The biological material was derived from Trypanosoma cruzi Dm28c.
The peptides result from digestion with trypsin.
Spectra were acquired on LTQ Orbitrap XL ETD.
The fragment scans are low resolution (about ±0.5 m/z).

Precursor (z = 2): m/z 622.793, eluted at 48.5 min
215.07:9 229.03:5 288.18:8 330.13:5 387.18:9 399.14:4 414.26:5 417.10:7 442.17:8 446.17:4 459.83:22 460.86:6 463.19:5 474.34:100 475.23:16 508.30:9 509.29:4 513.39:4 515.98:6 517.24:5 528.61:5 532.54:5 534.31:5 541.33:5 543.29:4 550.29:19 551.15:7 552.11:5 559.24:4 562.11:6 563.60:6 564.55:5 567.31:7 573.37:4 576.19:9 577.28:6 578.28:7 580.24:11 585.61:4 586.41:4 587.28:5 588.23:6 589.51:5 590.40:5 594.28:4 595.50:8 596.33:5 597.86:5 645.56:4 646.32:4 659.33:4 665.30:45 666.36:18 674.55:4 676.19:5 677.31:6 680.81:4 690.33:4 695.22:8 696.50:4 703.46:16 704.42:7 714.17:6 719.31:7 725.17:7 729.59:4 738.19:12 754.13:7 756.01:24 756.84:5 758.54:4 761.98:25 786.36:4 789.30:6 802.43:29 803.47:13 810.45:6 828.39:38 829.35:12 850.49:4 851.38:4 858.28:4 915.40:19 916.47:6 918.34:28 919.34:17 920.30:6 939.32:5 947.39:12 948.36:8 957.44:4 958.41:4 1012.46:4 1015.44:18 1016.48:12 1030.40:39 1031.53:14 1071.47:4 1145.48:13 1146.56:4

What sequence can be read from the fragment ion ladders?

The precursor's neutral mass is 1243.571 Da, given m/z 622.793 and charge 2+.

Reading the y ions from the C-terminus, with water plus a proton (19.018) as the start:
y2 288.18: +269.16 = perhaps L/I + R (order unknown)
y3 387.18: +99.00 = V
y4 550.29: +163.11 = Y
y5 665.30: +115.01 = D
y6 828.39: +163.09 = Y
y7 915.40: +87.01 = S
y8 1030.40: +115.00 = D
y9 1145.48: +115.08 = D
From the final y ion to the full peptide (MH+): 99.10 = V

b series (read from the N-terminus; start 1.007, a proton):
b2 215.07: +214.06 = perhaps D + V, or L/I + T (order unknown)
b3 330.13: +115.06 = D
b4 417.10: +86.97 = S
b5 580.24: +163.14 = Y
b6 695.22: +114.98 = D
b7 858.28: +163.06 = Y
b8 957.44: +99.16 = V
MH+ - H2O - last b ion: 269.13 = perhaps L/I + R (order unknown)

Reading, N- to C-terminus: VDDSYDYV<269.16> (unresolved stretches are given as masses).

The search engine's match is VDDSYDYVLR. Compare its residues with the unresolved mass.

269.16 Da is LR, whose residues add up to 269.185.
The peptide's calculated mass is 1243.572 Da.

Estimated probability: 0.99
Interpreted peaks: 215.07 -> b2, 288.18 -> y2, 330.13 -> b3, 387.18 -> y3, 399.14 -> b4-H2O, 417.10 -> b4, 550.29 -> y4, 551.15 -> y4 M+1, 562.11 -> b5-H2O, 580.24 -> b5, 665.30 -> y5, 666.36 -> y5 M+1, 695.22 -> b6, 810.45 -> y6-H2O, 828.39 -> y6, 829.35 -> y6 M+1, 858.28 -> b7, 915.40 -> y7, 916.47 -> y7 M+1, 939.32 -> b8-H2O, 957.44 -> b8, 1012.46 -> y8-H2O, 1030.40 -> y8, 1031.53 -> y8 M+1, 1145.48 -> y9, 1146.56 -> y9 M+1